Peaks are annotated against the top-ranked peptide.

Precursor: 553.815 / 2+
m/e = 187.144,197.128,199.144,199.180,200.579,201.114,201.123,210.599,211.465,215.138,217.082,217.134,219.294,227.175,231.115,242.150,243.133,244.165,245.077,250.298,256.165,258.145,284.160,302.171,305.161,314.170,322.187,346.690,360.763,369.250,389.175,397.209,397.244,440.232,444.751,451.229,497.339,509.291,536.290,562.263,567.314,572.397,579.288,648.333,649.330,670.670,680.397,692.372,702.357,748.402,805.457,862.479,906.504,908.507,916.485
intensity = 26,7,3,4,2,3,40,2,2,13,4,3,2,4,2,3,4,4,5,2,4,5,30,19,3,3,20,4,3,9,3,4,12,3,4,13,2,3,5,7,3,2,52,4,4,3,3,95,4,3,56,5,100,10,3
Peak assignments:
322.187	y2
451.229	y3
579.288	y4
692.372	y5
346.690	y5²⁺
805.457	y6
906.504	y7
201.123	b2
302.171	b3
305.161	y2-NH3
562.263	y4-NH3
444.751	y7-H2O²⁺
284.160	b3-H2O
397.244	b4-H2O
187.144	internal-LT-CO
197.128	internal-LT-H2O
199.180	internal-LL-CO
215.138	internal-LT
227.175	internal-LL
242.150	internal-LQ
Best hit: SLTLLQEFR (confidence 0.99)
Intensity explained: 80%
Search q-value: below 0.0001
Precursor neutral mass: 1105.615 Da
Order taken from the database: S1-L2, F8-R9

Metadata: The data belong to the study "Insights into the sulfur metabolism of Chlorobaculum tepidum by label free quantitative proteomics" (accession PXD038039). The biological material was derived from Chlorobaculum tepidum TLS. The sample: material: whole cell lysate; time: 40 hours post incubation. Proteins were proteolysed with trypsin. Frag. method: HCD.